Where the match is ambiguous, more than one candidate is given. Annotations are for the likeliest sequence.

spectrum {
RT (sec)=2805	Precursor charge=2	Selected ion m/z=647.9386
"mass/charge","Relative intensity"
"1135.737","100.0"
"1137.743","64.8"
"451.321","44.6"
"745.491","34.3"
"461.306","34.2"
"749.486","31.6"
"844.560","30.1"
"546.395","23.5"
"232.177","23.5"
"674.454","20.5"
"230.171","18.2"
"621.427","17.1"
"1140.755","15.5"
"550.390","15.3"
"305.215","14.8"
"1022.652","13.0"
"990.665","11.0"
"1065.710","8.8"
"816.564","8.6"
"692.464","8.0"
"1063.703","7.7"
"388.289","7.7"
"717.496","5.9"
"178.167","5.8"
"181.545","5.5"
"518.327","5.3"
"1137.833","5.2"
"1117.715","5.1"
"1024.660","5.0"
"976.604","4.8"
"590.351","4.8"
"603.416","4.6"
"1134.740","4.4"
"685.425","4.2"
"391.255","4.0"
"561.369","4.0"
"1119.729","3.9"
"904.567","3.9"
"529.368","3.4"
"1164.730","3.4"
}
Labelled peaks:
ion	m/z
y1 +K[TMTpro]	451.321
y2 +V	550.390
y3 +A	621.427
y4 +A	692.464
y5 +G	749.486
b2 +LK[TMTpro]	546.395
b3 +G	603.416
b4 +A	674.454
b5 +A	745.491
b6 +V	844.560
b2-NH3	529.368
a5	717.496
a6	816.564
int K[TMTpro]GA	561.369
tag ion	305.215
Peptide: LK[TMTpro]GAAVK[TMTpro] (0.99)
PTMs: a TMTpro tag on K2 and a TMTpro tag on K7 | Molecular formula: C47[13C]14H109N11[15N]4O14 | Monoisotopic mass: 1293.8630 Da | Intensity explained: 42% | Backbone bonds with an ion: 5 of 6 | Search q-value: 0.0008 | Protein match: Calcium/calmodulin-dependent protein kinase type II subunit alpha (Camk2a, P11798) | Protein positions: 147-153 | Taxon: Mus musculus | Order not fixed by the main ion series: L1-K2

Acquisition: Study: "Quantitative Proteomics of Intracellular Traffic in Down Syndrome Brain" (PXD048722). organism=Mus musculus. Recorded for this sample: strain: Ts65Dn x B6C3F1 offspring; material: cerebral cortex synaptic fraction; extract: Triton-insoluble synaptic fraction. Proteolytic enzyme: trypsin. The data come from Orbitrap Fusion.